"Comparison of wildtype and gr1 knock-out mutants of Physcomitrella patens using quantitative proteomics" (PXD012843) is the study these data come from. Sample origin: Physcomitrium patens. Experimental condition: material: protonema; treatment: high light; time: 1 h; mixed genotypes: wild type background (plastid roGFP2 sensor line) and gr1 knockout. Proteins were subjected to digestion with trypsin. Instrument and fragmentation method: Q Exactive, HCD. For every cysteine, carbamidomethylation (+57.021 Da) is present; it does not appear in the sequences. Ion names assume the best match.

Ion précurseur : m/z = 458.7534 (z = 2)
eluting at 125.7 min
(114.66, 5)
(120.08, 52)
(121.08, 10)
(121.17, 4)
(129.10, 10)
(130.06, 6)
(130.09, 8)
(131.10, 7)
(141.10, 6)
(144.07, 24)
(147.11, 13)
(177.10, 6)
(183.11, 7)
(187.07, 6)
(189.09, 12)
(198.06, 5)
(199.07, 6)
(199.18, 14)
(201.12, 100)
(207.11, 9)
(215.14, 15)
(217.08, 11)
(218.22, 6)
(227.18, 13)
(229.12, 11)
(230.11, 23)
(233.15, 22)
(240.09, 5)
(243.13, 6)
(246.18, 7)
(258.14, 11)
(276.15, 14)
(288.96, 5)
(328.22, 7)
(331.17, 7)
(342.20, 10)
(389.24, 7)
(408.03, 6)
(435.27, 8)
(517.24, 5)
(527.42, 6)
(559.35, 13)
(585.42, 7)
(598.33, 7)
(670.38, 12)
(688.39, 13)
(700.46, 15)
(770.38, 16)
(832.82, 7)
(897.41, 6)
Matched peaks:
147.11 → y1
276.15 → y2
389.24 → y3
559.35 → y5
688.39 → y6
229.12 → b2
770.38 → b7
129.10 → y1-H2O
130.09 → y1-NH3
258.14 → y2-H2O
670.38 → y6-H2O
201.12 → a2
Peptide: DLEGLIEK
Probability correct: 0.98
Lower-ranked matches: nothing close
Modified residues: none; Elemental formula: C40H69N9O15; Monoisotopic mass: 915.4913 Da; Mass error: +1.0 ppm; Cleavages seen: 5 of 7; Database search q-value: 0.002; Measured neutral mass: 915.492 Da